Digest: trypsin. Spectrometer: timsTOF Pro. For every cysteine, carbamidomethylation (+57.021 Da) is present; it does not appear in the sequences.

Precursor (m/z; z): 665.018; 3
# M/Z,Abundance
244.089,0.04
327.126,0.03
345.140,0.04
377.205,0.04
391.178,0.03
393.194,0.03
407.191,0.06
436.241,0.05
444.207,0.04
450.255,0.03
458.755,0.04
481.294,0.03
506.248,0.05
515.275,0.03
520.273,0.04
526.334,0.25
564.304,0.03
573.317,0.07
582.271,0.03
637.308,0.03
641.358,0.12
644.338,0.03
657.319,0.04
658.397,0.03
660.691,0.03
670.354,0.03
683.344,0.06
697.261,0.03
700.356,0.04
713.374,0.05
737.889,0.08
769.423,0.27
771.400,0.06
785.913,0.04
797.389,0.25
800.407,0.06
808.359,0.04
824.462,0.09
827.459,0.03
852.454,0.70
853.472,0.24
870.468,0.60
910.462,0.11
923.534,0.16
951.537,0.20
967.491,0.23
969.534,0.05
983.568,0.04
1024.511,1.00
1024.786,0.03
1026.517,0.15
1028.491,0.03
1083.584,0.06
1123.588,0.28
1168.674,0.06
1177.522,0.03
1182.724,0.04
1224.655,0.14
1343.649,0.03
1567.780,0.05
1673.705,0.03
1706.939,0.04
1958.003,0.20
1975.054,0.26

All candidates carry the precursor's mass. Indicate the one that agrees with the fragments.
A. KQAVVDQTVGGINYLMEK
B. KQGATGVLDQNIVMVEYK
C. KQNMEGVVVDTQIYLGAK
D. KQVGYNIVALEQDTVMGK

Answer: A

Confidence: 99%
Fragment matches:
  345.140 int. DQT
  407.191 y3
  444.207 int. VDQT
  520.273 y4
  526.334 b5
  641.358 b6
  683.344 y5
  769.423 b7
  797.389 y6
  852.454 b8-H2O
  870.468 b8
  910.462 y7
  951.537 b9-H2O
  967.491 y8
  969.534 b9
  1024.511 y9
  1083.584 b11
  1123.588 y10